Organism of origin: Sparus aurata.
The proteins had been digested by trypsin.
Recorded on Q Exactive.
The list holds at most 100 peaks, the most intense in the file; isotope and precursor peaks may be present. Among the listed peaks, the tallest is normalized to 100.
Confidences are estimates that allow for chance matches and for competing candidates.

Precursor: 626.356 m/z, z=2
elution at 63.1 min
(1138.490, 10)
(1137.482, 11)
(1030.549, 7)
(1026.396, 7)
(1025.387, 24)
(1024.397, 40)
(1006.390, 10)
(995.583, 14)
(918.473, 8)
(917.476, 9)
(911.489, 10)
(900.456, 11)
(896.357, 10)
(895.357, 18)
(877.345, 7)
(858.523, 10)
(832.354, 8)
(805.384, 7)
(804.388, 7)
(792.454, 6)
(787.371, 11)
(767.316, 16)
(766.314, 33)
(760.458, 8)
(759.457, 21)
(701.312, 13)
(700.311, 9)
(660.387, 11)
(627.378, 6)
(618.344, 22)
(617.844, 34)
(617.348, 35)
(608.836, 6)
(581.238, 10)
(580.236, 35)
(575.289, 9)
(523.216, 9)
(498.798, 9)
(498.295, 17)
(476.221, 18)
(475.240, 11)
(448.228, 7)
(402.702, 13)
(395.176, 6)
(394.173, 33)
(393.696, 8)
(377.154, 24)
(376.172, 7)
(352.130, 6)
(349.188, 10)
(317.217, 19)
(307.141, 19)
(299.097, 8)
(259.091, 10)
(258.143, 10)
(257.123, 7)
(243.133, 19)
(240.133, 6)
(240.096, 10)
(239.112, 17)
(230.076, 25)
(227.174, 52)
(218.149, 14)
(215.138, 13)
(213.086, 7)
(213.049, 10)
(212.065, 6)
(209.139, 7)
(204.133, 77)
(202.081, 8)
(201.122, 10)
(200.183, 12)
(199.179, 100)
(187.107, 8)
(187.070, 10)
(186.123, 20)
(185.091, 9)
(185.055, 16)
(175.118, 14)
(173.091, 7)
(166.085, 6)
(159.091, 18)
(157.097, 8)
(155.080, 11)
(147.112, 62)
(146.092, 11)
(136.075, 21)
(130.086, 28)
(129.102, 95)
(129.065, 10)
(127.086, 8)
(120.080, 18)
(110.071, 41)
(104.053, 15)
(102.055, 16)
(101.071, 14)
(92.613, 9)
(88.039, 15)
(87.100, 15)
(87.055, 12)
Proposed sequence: QQHVVETLIGK 99%
PTMs: none | Elemental formula: C55H94N16O17 | Calculated mass: 1250.6983 Da | Bonds covered: 7 of 10 | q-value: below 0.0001 | Observed mass: 1250.697 Da
Fragment annotation:
- y_1, 147.112
- y_2, 204.133
- y_3, 317.217
- y_6, 660.387
- y_7, 759.457
- y_8, 858.523
- y_9, 995.583
- y_9++, 498.295
- b_2, 257.123
- y_1-H2O, 129.102
- y_1-NH3, 130.086
- y_2-H2O, 186.123
- y_2-NH3, 187.107
- b_2-H2O, 239.112
- b_2-NH3, 240.096
- b_3-H2O, 376.172
- b_3-NH3, 377.154
- b_4-H2O, 475.240
- b_4-NH3, 476.221
- b_5-NH3, 575.289
- b_7-H2O, 804.388
- b_7-NH3, 805.384
- b_7-H2O++, 402.702
- b_8-H2O, 917.476
- a_1, 101.071
- precursor-H2O++, 617.348
- E immonium, 102.055
- H immonium, 110.071
- y_9++ iso1, 498.798
- precursor-H2O++ iso1, 617.844
- precursor-H2O++ iso2, 618.344
- y_7 iso1, 760.458
- b_8-H2O iso1, 918.473
Probable co-eluting peptide: ILEEWGESC(+57.02)K, 2+, precursor 625.79. Ions: b_2 227.174, y_2 307.141, y_3 394.173, y_4 523.216, y_5 580.236, y_6 766.314, y_7 895.357, y_8 1024.397, y_9 1137.482